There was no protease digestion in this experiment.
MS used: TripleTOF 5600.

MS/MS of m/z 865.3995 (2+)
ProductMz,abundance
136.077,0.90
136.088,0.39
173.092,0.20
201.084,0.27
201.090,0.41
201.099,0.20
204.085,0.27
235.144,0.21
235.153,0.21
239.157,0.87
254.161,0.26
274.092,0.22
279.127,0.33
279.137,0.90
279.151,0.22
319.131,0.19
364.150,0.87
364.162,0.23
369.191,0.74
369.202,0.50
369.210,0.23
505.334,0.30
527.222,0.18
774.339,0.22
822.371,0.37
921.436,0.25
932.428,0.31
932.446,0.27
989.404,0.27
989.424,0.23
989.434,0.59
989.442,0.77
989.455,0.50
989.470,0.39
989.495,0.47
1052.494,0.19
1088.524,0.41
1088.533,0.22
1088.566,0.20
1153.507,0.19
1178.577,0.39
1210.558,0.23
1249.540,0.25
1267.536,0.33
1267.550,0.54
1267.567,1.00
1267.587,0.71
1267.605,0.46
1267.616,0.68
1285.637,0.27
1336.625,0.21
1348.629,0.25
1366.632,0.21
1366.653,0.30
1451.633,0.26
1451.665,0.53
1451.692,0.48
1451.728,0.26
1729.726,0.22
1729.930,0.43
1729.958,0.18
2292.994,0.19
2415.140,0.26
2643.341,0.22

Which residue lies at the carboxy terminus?
That is tyrosine (Y).

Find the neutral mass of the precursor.
1728.784 Da, obtained as 2 × (m/z − 1.00728).

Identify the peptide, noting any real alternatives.
EAYVGGTMVRSGQDPY
Estimated confidence: 0.99

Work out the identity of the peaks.
m/z 1267.567: y12
m/z 136.077: Y immonium
m/z 279.137: y2
m/z 364.150: b3
m/z 1451.665: b14
m/z 822.371: y7
m/z 201.084: b2
m/z 1348.629: y13-H2O
m/z 1249.540: y12-H2O
m/z 921.436: y8
m/z 1210.558: y11
m/z 1366.632: y13
m/z 1336.625: b13
m/z 173.092: a2
m/z 1153.507: y10
m/z 1052.494: y9